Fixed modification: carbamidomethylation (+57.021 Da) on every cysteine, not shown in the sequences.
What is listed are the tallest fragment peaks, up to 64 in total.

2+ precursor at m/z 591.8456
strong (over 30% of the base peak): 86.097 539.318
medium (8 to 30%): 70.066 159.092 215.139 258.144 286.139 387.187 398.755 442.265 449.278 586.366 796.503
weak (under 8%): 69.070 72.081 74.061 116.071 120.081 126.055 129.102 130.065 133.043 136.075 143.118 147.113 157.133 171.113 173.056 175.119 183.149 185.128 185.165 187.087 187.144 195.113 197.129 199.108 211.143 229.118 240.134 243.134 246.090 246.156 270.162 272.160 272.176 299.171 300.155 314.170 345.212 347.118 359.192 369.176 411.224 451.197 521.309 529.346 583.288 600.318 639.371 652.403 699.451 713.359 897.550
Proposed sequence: N(+0.98)GITPLGGLIAR
Probability correct: 98%
Error: -0.1 ppm
Matched intensity: 67%
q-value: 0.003
Source protein: homocitrate synthase (CNAG_00992, J9VTV3)
Position in protein: 293-304
Order taken from the database: N1-G2, G8-I10
Ion assignments: 175.12 -> y_1, 246.16 -> y_2, 529.35 -> y_5, 586.37 -> y_6, 699.45 -> y_7, 796.50 -> y_8, 398.76 -> y_8²⁺, 897.55 -> y_9, 449.28 -> y_9²⁺, 173.06 -> b_2, 286.14 -> b_3, 387.19 -> b_4, 369.18 -> b_4-H2O, 258.14 -> a_3, 359.19 -> a_4, 143.12 -> int(GI-CO), 157.13 -> int(IA-CO), 171.11 -> int(GI), 183.15 -> int(PL-CO), 185.13 -> int(IA), 187.14 -> int(IT-CO), 197.13 -> int(IT-H2O), 199.11 -> int(TP), 211.14 -> int(PL), 215.14 -> int(IT), 272.16 -> int(GIT), 70.07 -> Imm-P, 74.06 -> Imm-T, 86.10 -> Imm-L/I

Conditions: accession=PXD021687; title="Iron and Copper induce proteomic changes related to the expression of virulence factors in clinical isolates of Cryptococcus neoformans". Derived from Cryptococcus neoformans VNI. Sample conditions: strain: clinical isolate 2807 (VNI); material: cytoplasmic protein extract of yeast cells; medium: minimal medium. Digestion: trypsin. Instrument used: Q Exactive HF.